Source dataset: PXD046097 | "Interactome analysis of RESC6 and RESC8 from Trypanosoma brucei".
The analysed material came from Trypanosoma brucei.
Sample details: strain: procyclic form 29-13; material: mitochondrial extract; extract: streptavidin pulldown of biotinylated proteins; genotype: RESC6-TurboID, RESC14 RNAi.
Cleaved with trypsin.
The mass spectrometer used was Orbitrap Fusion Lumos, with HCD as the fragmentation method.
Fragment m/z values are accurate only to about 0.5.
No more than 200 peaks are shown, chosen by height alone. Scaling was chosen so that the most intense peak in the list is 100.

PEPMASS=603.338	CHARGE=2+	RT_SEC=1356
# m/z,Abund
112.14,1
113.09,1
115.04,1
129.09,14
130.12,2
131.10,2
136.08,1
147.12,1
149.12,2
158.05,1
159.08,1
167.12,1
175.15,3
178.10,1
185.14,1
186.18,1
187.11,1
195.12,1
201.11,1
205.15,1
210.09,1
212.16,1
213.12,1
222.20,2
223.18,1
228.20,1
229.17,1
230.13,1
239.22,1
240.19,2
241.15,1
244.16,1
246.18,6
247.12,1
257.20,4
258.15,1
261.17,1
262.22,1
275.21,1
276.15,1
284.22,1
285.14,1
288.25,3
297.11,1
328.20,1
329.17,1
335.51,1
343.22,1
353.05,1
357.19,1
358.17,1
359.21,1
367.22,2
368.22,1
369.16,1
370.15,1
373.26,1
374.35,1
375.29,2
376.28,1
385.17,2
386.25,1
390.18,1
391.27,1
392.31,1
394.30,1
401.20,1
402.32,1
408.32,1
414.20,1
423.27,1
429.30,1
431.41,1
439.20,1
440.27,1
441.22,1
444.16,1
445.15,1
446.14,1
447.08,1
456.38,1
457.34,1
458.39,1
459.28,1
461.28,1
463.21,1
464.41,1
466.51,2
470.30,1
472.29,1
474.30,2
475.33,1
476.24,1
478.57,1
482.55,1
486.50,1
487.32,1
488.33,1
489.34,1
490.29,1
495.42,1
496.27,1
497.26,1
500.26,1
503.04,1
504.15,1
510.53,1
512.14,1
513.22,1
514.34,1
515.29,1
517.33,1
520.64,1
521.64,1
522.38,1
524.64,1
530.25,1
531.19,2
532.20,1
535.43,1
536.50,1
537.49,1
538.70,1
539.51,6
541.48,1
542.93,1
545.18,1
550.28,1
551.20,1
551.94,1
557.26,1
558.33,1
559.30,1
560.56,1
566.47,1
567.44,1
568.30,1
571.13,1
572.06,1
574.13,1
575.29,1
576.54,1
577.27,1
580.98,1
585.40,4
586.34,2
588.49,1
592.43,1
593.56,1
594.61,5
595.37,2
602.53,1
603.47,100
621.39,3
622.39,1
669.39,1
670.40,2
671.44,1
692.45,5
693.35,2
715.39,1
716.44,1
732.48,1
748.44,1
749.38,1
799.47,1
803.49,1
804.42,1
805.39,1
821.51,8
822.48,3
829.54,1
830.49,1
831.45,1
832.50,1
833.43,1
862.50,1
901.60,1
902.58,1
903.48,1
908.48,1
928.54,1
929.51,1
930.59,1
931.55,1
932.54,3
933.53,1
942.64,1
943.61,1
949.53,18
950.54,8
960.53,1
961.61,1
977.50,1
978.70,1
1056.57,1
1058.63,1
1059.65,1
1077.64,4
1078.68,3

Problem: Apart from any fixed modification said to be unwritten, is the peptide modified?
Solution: None.

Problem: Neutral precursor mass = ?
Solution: Result 1204.661 Da; calc: (m/z − 1.00728) × 2.

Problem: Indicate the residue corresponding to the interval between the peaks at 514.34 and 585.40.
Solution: That is a gap of 71.06, so it matches alanine (A) (residue mass 71.04).

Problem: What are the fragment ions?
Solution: y1 at 175.15, y2 at 246.18, y3 at 375.29, y4 at 474.30, y5 at 621.39, y6 at 692.45, y7 at 821.51, y8 at 949.53, y9 at 1077.64, y9++ at 539.51, b2 at 257.20, b3 at 385.17, b4 at 514.34, b5 at 585.40, b6 at 732.48, b8 at 960.53, y8-H2O at 931.55, y8-H2O++ at 466.51, b2-H2O at 239.22, b2-NH3 at 240.19, b3-H2O at 367.22, b6-NH3 at 715.39, precursor-H2O++ at 594.61, y3 13C at 376.28, y5 13C at 622.39, y6 13C at 693.35, y7 13C at 822.48, y8 13C at 950.54, b8 13C at 961.61, y9 13C at 1078.68

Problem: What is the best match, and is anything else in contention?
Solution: KKQEAFVEAR
Conf.: confident
Alternatives: -

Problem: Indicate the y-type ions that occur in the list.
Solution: y1, y2, y3, y4, y5, y6, y7, y8 and y9.

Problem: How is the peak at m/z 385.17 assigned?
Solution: The ion observed at m/z 385.17 is b3. It represents the first 3 residues (KKQ), charge 1+.

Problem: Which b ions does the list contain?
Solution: b2, b3, b4, b5, b6 and b8.